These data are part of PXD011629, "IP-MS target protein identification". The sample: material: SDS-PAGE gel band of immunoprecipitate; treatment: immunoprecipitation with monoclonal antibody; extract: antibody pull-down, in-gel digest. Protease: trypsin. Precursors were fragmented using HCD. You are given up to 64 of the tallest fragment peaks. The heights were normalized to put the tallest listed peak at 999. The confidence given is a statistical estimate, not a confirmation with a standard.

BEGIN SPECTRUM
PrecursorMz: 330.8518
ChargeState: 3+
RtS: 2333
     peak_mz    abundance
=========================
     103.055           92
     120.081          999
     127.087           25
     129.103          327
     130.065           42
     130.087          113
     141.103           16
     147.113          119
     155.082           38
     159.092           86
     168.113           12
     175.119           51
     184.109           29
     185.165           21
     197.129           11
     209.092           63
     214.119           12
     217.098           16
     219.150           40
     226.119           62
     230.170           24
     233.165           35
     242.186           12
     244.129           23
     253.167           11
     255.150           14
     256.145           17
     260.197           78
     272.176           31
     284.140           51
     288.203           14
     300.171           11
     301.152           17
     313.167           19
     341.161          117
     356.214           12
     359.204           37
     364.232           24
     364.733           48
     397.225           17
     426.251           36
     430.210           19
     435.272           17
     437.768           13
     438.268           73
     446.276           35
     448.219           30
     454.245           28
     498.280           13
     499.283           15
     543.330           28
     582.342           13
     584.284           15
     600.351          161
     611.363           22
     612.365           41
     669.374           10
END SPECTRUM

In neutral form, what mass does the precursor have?
989.534 Da, the result of (m/z minus 1.00728) times 3.

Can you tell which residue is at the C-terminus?
Lysine, i.e. K.

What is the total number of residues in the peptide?
The peptide has 8 residues.

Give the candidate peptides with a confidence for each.
#1 FDKGPWLK | high

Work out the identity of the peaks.
120.081,F immonium
127.087,int GP-CO
129.103,y_1-H2O
130.087,y_1-NH3
147.113,y_1
155.082,int GP
159.092,W immonium
242.186,y_2-H2O
244.129,int DK
256.145,int PW-CO
260.197,y_2
272.176,int WL-CO
284.140,int PW
300.171,int WL
301.152,int DKG
341.161,int GPW
356.214,y_6-NH3++
397.225,int PWL
430.210,b_4-H2O
446.276,y_3
448.219,b_4
454.245,int GPWL
543.330,y_4
600.351,y_5

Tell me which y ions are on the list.
y1, y2, y3, y4 and y5.

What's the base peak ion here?
The identity of the m/z 120.081 peak is F immonium: the immonium ion of phenylalanine.